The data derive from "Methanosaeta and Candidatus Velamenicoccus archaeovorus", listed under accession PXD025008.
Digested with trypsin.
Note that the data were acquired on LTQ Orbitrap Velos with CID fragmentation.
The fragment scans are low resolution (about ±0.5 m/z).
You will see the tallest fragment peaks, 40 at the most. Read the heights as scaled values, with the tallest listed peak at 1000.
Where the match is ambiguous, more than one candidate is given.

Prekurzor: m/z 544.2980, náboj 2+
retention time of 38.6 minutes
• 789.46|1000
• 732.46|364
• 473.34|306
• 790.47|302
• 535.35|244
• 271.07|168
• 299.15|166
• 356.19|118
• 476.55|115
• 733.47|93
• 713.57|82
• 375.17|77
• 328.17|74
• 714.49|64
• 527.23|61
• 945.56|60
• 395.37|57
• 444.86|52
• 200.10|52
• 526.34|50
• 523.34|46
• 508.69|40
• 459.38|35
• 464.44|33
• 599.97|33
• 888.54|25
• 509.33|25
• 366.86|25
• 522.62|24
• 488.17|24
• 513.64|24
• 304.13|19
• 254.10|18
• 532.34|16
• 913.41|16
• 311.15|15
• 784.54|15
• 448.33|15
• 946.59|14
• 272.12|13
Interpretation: AAGVGPFIAER, probability 0.99
Chemical formula: C49H78N14O14 | Cleavages seen: 9 of 10 | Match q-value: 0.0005 | Order not fixed by the main ion series: P6-F7
Matched peaks:
y7	789.46
y6	732.46
y9^2+	473.34
y7 isotope	790.47
p-H2O^2+	535.35
a4	271.07
b4	299.15
b5	356.19
y6 isotope	733.47
b8	713.57
y3	375.17
a5	328.17
y9	945.56
y7^2+	395.37
y8^2+	444.86
b3	200.10
y10^2+	508.69
y8	888.54
y6^2+	366.86
y4	488.17
y2	304.13
b10	913.41
y9 isotope	946.59